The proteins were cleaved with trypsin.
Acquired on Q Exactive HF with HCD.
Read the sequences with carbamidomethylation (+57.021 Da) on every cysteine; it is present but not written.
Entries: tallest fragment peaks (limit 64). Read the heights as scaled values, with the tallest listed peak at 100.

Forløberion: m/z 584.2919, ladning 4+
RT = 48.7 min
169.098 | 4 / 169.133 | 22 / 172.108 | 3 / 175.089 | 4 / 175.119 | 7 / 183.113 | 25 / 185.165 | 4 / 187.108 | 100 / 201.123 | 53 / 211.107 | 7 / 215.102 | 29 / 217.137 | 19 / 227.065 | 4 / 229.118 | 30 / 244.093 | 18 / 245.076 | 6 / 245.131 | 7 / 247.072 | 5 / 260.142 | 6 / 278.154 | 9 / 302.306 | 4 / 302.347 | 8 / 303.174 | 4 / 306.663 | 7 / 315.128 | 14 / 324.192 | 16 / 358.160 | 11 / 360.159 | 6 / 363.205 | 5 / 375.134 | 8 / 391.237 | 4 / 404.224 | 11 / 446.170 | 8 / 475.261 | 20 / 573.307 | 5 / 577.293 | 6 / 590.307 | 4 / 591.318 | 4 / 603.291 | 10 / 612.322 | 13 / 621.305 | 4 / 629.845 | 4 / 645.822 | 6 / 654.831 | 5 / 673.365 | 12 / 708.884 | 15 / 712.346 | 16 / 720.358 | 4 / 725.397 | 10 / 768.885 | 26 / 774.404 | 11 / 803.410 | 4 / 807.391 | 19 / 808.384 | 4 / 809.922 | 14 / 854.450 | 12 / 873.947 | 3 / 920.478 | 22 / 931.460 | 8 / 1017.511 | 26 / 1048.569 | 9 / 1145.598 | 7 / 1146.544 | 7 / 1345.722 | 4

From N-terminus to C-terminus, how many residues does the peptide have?
A total of 21 residues.

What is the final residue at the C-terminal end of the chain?
Arginine [R].

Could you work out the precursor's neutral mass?
2333.138 Da [(m/z − 1.00728) × 4].

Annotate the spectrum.
175.119 is y1 +R, 303.174 is y3 +GA, 404.224 is y4 +T, 475.261 is y5 +A, 612.322 is y6 +H, 306.663 is y6²⁺, 725.397 is y7 +L, 363.205 is y7²⁺, 854.450 is y8 +E, 1017.511 is y9 +Y, 1145.598 is y10 +K, 573.307 is y10²⁺, 629.845 is y11²⁺ +L, 1345.722 is y12 +S, 673.365 is y12²⁺, 708.884 is y13²⁺ +A, 774.404 is y14²⁺ +M, 809.922 is y15²⁺ +A, 873.947 is y16²⁺ +Q, 931.460 is y17²⁺ +D, 621.305 is y17³⁺, 229.118 is b2 +EV, 211.107 is b2-H2O, 324.192 is b3-H2O, 201.123 is a2, 315.128 is internal-DQA, 360.159 is internal-LMD, 375.134 is internal-MDQ, 446.170 is internal-MDQA

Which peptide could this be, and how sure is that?
EVLMDQAMASLKYELHATGAR (90%)

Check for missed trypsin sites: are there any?
Cleavage did not occur after K12; the total is 1.

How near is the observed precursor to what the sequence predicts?
Error in ppm: -5.3 (calculated m/z 584.2950).

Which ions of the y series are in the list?
y1, y3, y4, y5, y6, y7, y8, y9, y10, y11, y12, y13, y14, y15, y16 and y17.

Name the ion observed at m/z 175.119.
m/z 175.119 represents y1, namely the last residue (R), charge 1+.